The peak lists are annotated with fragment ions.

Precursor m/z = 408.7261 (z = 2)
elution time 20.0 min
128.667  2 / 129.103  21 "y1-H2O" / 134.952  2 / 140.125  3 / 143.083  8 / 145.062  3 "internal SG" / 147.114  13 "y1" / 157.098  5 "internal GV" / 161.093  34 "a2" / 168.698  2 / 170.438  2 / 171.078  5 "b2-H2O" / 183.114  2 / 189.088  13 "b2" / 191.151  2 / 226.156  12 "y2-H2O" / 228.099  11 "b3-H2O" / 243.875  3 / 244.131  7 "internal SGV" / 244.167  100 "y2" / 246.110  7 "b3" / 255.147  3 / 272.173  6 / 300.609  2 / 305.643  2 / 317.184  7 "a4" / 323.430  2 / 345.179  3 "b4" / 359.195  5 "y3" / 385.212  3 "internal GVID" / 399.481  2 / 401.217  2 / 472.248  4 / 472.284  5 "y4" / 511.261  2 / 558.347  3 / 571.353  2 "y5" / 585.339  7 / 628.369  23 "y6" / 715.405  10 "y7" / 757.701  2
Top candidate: TSGVIDPK
Assignment confidence: 0.99
Calculated mass: 815.4389 Da; Precursor error: -1.5 ppm; Share of listed intensity explained: 82%; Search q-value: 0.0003; Source protein: Protein 4.1 homolog isoform X1 (LOC113494423, A0A7E5VJS5); Organism: Trichoplusia ni; Measured neutral mass: 815.438 Da; Residues whose order the peaks leave open: none

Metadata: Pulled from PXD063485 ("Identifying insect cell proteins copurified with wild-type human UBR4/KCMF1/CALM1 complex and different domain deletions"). The sample was sourced from Trichoplusia ni. Sample details: strain: High Five cells; material: purified recombinant human UBR4/KCMF1/CALM1 complex with copurified insect proteins; extract: HisTrap affinity and size-exclusion purification. Proteolytic enzyme: trypsin. Mass spectrometer Orbitrap Exploris 480, fragmentation HCD.